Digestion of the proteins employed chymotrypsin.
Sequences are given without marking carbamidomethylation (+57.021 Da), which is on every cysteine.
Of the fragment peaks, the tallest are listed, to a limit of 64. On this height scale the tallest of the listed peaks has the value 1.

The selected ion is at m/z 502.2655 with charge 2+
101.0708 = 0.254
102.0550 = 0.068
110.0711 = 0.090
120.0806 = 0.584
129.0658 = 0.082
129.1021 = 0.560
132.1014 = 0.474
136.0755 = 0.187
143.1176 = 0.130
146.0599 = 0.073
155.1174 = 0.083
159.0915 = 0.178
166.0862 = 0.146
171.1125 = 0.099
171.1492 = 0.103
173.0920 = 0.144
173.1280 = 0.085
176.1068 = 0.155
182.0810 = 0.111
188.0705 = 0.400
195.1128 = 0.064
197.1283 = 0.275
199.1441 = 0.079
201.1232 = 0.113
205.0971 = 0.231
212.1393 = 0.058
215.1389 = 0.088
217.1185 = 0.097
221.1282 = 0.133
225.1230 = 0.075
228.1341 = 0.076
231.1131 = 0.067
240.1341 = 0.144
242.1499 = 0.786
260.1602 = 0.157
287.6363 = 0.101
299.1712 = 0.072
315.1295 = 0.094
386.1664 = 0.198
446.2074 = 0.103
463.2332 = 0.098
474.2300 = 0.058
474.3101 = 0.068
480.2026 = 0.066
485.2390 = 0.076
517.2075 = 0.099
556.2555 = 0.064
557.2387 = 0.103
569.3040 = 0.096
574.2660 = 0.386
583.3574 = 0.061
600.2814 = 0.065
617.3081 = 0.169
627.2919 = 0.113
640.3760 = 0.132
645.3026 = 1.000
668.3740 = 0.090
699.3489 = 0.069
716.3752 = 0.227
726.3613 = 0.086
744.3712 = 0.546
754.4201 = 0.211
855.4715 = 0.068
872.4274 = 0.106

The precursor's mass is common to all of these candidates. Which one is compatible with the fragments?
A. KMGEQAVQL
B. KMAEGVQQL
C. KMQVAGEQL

Choice A, KMGEQAVQL. Matched ions (b and y): 8 for A, 4 for B and 4 for C.

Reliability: confident
Fragment ions: 101.0708 imm Q | 102.0550 imm E | 132.1014 y1+ | 242.1499 y2-H2O+ | 260.1602 y2+ | 287.6363 b5++ | 299.1712 internal QAV | 315.1295 internal GEQ | 386.1664 internal GEQA | 446.2074 b4+ | 556.2555 b5-H2O+ | 557.2387 b5-NH3+ | 574.2660 b5+ | 617.3081 a6+ | 627.2919 b6-H2O+ | 645.3026 b6+ | 716.3752 a7+ | 726.3613 b7-H2O+ | 744.3712 b7+ | 872.4274 b8+